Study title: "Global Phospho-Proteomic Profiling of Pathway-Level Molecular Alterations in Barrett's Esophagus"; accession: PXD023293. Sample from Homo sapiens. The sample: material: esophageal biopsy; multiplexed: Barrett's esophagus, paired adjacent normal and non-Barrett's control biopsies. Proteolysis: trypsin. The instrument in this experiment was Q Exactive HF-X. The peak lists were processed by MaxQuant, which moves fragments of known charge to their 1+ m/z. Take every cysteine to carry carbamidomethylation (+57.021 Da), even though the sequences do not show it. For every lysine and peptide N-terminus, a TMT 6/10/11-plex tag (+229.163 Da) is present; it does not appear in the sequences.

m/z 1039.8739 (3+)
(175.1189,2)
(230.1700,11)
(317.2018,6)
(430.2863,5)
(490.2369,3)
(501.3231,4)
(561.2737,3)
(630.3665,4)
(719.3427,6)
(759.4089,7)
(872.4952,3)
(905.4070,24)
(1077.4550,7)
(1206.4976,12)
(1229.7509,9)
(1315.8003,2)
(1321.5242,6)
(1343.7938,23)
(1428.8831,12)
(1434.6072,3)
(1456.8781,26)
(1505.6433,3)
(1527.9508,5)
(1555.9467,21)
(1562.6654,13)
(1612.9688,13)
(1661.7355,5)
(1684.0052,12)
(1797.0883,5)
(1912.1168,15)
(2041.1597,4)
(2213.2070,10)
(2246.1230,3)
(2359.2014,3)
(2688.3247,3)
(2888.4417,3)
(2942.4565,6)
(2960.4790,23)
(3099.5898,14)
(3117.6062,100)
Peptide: SIAEEIKNLVGALDEGDGESAAGSGGGR
Match confidence: 99%
Lower-ranked matches: none in contention
PTMs: only the fixed ones
Formula: C124[13C]8H219N35[15N]2O49
Mass error: +0.2 ppm
Cleavages seen: 20 of 27
Source protein: Ankyrin repeat domain-containing protein SOWAHC (SOWAHC, Q53LP3)
Position in protein: 385-412
Species: Homo sapiens
Residues whose order the peaks leave open: G16-D17, G18-E19, S20-A21, G23-G27
Peak identities:
- 175.1189: y1
- 230.1700: cleaved tag
- 317.2018: b1
- 430.2863: b2
- 490.2369: y6
- 501.3231: b3
- 561.2737: y7
- 630.3665: b4
- 719.3427: y9
- 759.4089: b5
- 872.4952: b6
- 905.4070: y11
- 1077.4550: y13
- 1206.4976: y14
- 1229.7509: b7
- 1315.8003: a8
- 1321.5242: y15
- 1343.7938: b8
- 1428.8831: a9
- 1434.6072: y16
- 1456.8781: b9
- 1505.6433: y17
- 1527.9508: a10
- 1555.9467: b10
- 1562.6654: y18
- 1612.9688: b11
- 1661.7355: y19
- 1684.0052: b12
- 1797.0883: b13
- 1912.1168: b14
- 2041.1597: b15
- 2213.2070: b17
- 2246.1230: y22
- 2359.2014: y23
- 2688.3247: y26
- 3117.6062: p